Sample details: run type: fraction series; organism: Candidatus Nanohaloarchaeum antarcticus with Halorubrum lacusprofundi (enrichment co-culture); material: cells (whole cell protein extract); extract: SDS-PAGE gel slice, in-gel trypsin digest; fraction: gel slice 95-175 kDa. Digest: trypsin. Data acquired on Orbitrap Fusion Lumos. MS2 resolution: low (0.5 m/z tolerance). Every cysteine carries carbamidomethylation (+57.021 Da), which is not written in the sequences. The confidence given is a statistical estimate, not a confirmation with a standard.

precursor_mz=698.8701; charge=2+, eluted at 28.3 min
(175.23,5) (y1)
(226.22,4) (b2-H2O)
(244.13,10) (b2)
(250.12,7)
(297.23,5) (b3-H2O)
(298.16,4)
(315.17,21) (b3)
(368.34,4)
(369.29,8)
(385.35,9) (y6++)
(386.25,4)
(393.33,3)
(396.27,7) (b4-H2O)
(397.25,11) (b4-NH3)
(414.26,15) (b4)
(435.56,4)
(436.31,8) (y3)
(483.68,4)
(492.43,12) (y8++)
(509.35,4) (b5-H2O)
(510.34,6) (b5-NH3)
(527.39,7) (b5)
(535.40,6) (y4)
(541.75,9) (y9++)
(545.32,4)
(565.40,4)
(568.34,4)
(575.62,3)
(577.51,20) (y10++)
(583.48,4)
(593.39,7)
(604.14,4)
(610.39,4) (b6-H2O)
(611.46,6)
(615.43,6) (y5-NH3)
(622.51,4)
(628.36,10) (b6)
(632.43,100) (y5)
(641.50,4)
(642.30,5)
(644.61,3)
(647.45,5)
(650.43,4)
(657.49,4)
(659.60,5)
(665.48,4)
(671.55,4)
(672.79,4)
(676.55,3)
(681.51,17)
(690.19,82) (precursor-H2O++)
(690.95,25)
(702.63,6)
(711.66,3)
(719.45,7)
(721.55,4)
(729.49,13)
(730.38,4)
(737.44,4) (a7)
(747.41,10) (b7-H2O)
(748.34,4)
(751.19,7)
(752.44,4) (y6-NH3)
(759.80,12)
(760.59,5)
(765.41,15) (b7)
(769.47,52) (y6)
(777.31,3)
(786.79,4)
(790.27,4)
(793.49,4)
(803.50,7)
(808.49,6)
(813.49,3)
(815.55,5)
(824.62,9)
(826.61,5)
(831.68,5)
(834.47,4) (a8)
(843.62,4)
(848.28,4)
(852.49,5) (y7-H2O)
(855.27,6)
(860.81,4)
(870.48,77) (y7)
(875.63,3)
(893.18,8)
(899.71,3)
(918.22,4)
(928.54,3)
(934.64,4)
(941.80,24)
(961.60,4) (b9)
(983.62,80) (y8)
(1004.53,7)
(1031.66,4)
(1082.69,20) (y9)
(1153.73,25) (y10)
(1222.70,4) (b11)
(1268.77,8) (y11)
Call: QDAVLTHPVFNR
Confidence: 99%
Other possibilities: none found
Modified residues: none | Chemical formula: C62H97N19O18 | Calculated mass: 1395.7259 Da | Error: -0.2 ppm | Backbone bonds with an ion: 10 of 11 | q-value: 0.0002 | Observed mass: 1395.726 Da | Stretches of unproven order: F10-N11